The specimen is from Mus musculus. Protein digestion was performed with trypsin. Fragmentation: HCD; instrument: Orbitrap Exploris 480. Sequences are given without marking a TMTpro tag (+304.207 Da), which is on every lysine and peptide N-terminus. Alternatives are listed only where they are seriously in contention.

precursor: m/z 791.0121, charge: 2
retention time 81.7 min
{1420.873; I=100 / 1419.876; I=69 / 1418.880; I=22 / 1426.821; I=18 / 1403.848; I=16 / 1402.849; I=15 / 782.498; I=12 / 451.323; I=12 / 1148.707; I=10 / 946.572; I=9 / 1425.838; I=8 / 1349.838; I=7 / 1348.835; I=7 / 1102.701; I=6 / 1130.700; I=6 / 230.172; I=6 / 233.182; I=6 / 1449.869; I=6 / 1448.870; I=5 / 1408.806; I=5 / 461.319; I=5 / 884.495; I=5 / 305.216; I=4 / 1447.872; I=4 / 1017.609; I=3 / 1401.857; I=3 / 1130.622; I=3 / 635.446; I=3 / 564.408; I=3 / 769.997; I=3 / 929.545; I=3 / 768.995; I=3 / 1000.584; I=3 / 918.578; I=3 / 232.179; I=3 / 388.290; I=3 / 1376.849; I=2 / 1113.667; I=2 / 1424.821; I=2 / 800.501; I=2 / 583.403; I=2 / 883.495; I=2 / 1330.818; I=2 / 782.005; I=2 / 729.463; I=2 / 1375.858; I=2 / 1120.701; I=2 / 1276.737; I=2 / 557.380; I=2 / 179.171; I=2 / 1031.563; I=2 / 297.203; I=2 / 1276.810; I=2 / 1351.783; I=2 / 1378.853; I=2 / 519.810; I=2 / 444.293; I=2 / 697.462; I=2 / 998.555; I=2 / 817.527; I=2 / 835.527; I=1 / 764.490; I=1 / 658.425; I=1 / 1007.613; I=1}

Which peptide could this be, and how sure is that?
RITAAEALK (confident, 99%)

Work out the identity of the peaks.
451.323,y(1) +K
564.408,y(2) +L
635.446,y(3) +A
764.490,y(4) +E
835.527,y(5) +A
1007.613,y(7) +TA
1120.701,y(8) +I
461.319,b(1) +R
817.527,b(5)
946.572,b(6) +E
1017.609,b(7) +A
1130.700,b(8) +L
557.380,b(2)-NH3
658.425,b(3)-NH3
729.463,b(4)-NH3
800.501,b(5)-NH3
929.545,b(6)-NH3
1000.584,b(7)-NH3
1113.667,b(8)-NH3
918.578,a(6)
1102.701,a(8)
782.005,precursor-H2O²⁺
782.498,precursor-NH3²⁺
305.216,whole tag

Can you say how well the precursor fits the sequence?
The error is +12.0 ppm, given a calculated m/z of 791.0026.

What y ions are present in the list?
y1, y2, y3, y4, y5, y7 and y8.

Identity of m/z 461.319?
The peak at m/z 461.319 is assigned to b(1), which represents the first residue (R), charge 1+.